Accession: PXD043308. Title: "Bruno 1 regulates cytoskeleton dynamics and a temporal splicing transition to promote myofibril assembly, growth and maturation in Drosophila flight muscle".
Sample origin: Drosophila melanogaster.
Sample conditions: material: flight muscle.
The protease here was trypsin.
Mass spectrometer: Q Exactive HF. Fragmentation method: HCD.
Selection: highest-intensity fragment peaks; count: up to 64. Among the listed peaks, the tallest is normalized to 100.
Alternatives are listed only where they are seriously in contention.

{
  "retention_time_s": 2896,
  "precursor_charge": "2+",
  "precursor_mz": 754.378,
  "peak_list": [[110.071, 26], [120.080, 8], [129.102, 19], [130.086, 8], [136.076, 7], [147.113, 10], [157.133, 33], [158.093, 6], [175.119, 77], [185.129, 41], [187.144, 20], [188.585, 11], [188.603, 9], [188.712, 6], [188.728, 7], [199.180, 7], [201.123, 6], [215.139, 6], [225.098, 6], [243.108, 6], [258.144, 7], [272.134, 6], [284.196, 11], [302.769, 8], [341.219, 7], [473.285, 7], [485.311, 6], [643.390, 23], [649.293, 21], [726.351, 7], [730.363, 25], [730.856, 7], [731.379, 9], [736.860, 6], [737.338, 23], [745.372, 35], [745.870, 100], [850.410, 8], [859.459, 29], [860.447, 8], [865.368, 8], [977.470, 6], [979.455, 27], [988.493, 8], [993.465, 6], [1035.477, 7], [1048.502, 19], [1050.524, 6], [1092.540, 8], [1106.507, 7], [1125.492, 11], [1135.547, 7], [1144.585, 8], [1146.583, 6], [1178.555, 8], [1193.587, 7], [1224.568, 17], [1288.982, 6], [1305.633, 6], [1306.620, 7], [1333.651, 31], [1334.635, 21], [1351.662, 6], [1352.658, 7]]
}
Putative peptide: ALQNAESEVAALNR plus a sodium ion in place of a proton (+21.982 Da), site not determined
Probability: 0.40
Alternatives: none found
Observed mass: 1506.741 Da
Ion assignments: 157.133 -> a2 | 158.093 -> y1-NH3 | 175.119 -> y1 | 185.129 -> b2 | 243.108 -> internal QN | 272.134 -> y2-NH3 | 473.285 -> y4 | 643.390 -> y6 | 649.293 -> b6 | 745.372 -> prec-H2O(2+) | 745.870 -> prec-NH3(2+) | 859.459 -> y8 | 865.368 -> b8 | 993.465 -> y9-NH3 | 1035.477 -> b10 | 1106.507 -> b11